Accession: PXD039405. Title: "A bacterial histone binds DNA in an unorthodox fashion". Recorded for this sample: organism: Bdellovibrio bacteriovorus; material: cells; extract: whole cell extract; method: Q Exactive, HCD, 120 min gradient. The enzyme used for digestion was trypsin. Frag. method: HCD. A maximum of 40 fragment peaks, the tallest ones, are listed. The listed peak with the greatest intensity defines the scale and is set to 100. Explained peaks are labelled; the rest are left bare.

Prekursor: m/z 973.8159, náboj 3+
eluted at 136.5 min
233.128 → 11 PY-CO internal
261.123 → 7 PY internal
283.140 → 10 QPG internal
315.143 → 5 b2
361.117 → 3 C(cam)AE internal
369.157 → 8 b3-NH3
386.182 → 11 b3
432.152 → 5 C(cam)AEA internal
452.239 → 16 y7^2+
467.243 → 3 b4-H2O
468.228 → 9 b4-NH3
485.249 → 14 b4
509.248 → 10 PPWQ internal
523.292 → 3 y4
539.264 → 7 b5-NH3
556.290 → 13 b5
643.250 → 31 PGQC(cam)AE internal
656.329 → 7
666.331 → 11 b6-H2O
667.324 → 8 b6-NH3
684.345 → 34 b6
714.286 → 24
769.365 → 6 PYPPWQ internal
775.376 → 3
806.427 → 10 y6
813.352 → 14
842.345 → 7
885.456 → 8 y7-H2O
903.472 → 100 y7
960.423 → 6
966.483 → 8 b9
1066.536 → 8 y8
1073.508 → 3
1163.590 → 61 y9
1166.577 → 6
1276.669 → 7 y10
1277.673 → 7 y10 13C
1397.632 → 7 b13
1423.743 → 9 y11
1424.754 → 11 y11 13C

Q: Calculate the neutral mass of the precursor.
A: 2918.426 Da; that is (m/z − 1.00728) times 3.

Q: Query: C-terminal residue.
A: Lysine (K).

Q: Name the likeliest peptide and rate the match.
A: QWAVAQPGQC(cam)AEAVFLPYPPWQFTK (0.99)

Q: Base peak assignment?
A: m/z 903.472 is due to y7, that is, the last 7 residues (PPWQFTK), charge 1+.

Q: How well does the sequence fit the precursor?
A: +1.5 ppm, based on a calculated m/z of 973.8144.

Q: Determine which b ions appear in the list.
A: b2, b3, b4, b5, b6, b9 and b13.